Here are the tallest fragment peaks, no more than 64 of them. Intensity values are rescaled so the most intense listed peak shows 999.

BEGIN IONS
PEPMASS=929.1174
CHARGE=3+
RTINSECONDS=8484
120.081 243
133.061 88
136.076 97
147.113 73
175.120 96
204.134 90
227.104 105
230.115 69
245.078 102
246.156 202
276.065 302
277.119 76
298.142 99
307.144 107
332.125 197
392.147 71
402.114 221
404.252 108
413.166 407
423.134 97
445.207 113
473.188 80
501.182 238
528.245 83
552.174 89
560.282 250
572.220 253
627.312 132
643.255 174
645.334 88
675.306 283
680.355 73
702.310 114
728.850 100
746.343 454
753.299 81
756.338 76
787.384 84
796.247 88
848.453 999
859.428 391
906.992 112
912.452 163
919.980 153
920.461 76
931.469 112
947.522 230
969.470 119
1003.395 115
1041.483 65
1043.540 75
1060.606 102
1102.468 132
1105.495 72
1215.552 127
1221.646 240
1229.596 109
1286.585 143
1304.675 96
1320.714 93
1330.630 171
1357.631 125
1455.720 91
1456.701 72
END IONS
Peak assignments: 175.12 y1 +R, 246.16 y2 +A, 560.28 y5 +AQD, 675.31 y6 +D, 746.34 y7 +A, 859.43 y8 +L, 1043.54 y10 +LA, 1455.72 y14, 702.31 b7, 912.45 b9 +PI, 969.47 b10 +G, 1229.60 b12 +PY, 1330.63 b13 +T, 298.14 int(PEA), 413.17 int(PEAD), 136.08 immonium Y
Best hit: LGPSMTDPIGPYTPEADLALADAQDAR (very likely)
Modifications: none
Formula: C120H189N31O43S
Calculated monoisotopic mass: 2784.3276 Da
Precursor mass error: +1.0 ppm
Protein: Uncharacterized protein (DPMN_145837, A0A9D4F7H9)
Protein positions: 214-240
Likely interfering peptide: DC[Carbamidomethyl]FEDELVPAFETVGK, 2+, precursor 928.42. Ions: 147.11 y1, 204.13 y2, 276.07 b2, 404.25 y4, 423.13 b3, 552.17 b4, 796.25 b6, 848.45 y8, 947.52 y9, 1060.61 y10, 1304.68 y12

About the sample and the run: The sample was prepared from Dreissena rostriformis bugensis. The sample: material: digestive gland. The protein sample was treated with trypsin for digestion. MS/MS acquired on Q Exactive HF-X.